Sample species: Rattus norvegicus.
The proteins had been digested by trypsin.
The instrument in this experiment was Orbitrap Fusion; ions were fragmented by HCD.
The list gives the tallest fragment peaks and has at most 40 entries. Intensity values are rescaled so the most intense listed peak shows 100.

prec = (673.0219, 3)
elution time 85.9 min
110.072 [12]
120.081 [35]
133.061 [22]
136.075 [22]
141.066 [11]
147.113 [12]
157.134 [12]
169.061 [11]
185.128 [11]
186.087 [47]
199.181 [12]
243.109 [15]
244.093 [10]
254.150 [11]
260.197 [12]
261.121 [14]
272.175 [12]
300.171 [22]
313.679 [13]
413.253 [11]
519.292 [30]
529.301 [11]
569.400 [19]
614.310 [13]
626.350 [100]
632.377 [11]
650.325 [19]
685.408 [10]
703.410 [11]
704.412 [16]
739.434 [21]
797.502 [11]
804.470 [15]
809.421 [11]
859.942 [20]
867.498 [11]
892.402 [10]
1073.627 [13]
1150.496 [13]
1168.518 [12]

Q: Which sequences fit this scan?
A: ANITFEHMFEEVPIVIK
ID confidence: 0.99
Not ruled out: -

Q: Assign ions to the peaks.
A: 110.072: imm. H; 120.081: imm. F; 147.113: y1; 169.061: b2-NH3; 186.087: b2; 260.197: y2; 569.400: y5; 797.502: y7; 809.421: y13++; 859.942: y14++; 1073.627: y9
Another precursor seems to contribute: IIGLDQVAGMSETALPGAFK, 3+, precursor 673.36. Ions: 519.292: y5; 632.377: y6; 703.410: y7; 739.434: b7; 867.498: b9